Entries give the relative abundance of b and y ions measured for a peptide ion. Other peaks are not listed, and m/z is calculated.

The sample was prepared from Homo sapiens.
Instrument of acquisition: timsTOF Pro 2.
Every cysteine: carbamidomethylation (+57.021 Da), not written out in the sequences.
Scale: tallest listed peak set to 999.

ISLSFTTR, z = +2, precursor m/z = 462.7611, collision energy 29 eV
377.21 148 y3+
524.28 245 y4+
611.31 632 y5+
724.40 573 y6+
811.43 999 y7+

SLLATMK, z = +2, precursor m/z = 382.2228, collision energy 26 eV
278.15 448 y2+
379.20 490 y3+
450.24 299 y4+
563.32 999 y5+
676.41 341 y6+

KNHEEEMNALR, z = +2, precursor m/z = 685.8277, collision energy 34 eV
359.24 685 y3+
380.20 999 b3+
473.28 755 y4+
509.25 732 b4+
604.32 174 y5+
638.29 546 b5+
733.37 604 y6+
767.33 453 b6+
862.41 500 y7+
898.37 779 b7+
991.45 256 y8+
1083.45 546 b9+
1128.51 488 y9+
1242.55 383 y10+

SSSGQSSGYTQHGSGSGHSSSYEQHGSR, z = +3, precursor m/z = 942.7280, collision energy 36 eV
534.22 392 b6+
584.29 660 y5+
713.33 321 y6+
841.33 785 b9+
942.38 999 b10+
1050.46 223 y9+
1103.47 598 y21++
1121.95 624 b23++
1146.98 758 y22++
1190.50 553 y23++
1283.04 553 y25++
1326.56 107 y26++

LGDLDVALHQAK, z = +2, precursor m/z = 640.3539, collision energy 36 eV
218.15 37 y2+
286.14 427 b3+
346.21 112 y3+
399.22 120 b4+
483.27 560 y4+
514.25 339 b5+
596.35 414 y5+
613.32 140 b6+
667.39 999 y6+
684.36 78 b7+
766.46 707 y7+
797.44 62 b8+
881.48 909 y8+
934.50 86 b9+
994.57 197 y9+
1062.56 16 b10+
1109.59 91 y10+
1133.59 27 b11+
1166.62 186 y11+

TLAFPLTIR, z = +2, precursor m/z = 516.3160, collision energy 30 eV
215.14 478 b2+
286.18 488 b3+
389.25 478 y3+
433.24 402 b4+
502.33 251 y4+
530.30 308 b5+
599.39 999 y5+
746.46 975 y6+
817.49 715 y7+

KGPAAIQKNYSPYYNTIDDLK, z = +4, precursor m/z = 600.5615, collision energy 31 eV
260.20 323 y2+
397.75 500 b8++
409.72 329 y7++
425.25 511 b5+
490.25 429 y4+
491.25 388 y8++
536.30 464 b10++
538.33 170 b6+
579.82 688 b11++
603.33 423 y5+
621.31 253 y10++
628.34 176 b12++
666.39 494 b7+
704.38 735 y6+
709.88 905 b13++
794.49 212 b8+
818.43 664 y7+
848.43 999 b15++
908.53 71 b9+
931.45 182 y15++
981.49 605 y8+
1071.59 141 b10+
1158.63 311 b11+
1241.60 165 y10+

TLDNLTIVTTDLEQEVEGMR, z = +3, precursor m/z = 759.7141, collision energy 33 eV
363.18 660 y3+
424.70 636 y7++
444.21 396 b4+
489.22 999 y8++
492.22 694 y4+
557.29 471 b5+
591.29 603 y5+
653.80 545 y11++
658.34 421 b6+
704.32 454 y12++
720.33 751 y6+
771.42 272 b7+
848.39 561 y7+
870.49 314 b8+
971.54 421 b9+
977.44 405 y8+
1032.00 917 y18++
1072.59 396 b10+
1090.52 660 y9+
1187.62 405 b11+
1205.55 173 y10+
1306.59 487 y11+

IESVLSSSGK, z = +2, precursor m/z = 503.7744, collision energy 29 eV
243.13 256 b2+
330.17 32 b3+
378.20 85 y4+
429.23 194 b4+
465.23 370 y5+
578.31 303 y6+
677.38 226 y7+
716.38 182 b7+
764.41 999 y8+
893.46 452 y9+

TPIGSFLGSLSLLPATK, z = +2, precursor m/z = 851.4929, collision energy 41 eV
312.19 643 b3+
369.21 953 b4+
416.25 999 y4+
456.25 735 b5+
529.33 356 y5+
603.31 517 b6+
642.42 241 y6+
716.40 861 b7+
842.53 310 y8+
860.45 804 b9+
929.57 436 y9+
973.54 551 b10+
986.59 735 y10+
1099.67 494 y11+
1286.74 574 b13+
1333.77 333 y13+

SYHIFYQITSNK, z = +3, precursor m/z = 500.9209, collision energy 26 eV
261.16 851 y2+
348.19 351 y3+
388.16 879 b3+
449.24 777 y4+
470.22 647 b7++
501.25 629 b4+
526.76 638 b8++
562.32 490 y5+
648.31 712 b5+
690.38 574 y6+
811.38 999 b6+
853.44 509 y7+
939.44 860 b7+
1052.52 342 b8+

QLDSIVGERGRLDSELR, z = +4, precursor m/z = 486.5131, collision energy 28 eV
288.20 999 y2+
357.18 524 b3+
417.25 346 y3+
444.75 583 y7++
473.26 302 y8++
504.28 373 y4+
551.31 519 y9++
557.29 335 b5+
606.33 567 b11++
619.30 124 y5+
644.34 427 y11++
693.88 637 y12++
732.39 297 y6+
750.42 751 y13++
828.42 205 b15++

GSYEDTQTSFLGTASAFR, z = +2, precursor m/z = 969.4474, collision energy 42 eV
322.19 521 y2+
393.22 411 y3+
437.17 294 b4+
480.26 830 y4+
551.29 470 y5+
552.19 184 b5+
652.34 536 y6+
653.24 441 b6+
709.36 999 y7+
781.30 793 b7+
822.45 845 y8+
882.35 198 b8+
969.38 184 b9+
969.52 213 y9+
1056.55 514 y10+
1116.45 433 b10+
1157.59 367 y11+
1229.53 617 b11+
1285.65 360 y12+
1286.55 536 b12+
1386.70 220 y13+
1458.64 433 b14+

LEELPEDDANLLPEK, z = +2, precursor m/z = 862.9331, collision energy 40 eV
243.13 503 b2+
372.18 968 b3+
373.21 751 y3+
485.26 999 b4+
486.29 217 y4+
582.31 457 b5+
713.42 287 y6+
826.38 410 b7+
899.48 410 y8+
941.41 426 b8+
1012.45 318 b9+
1014.51 356 y9+
1143.55 178 y10+
1239.57 201 b11+
1240.61 519 y11+
1352.66 658 b12+
1353.69 441 y12+
1482.73 163 y13+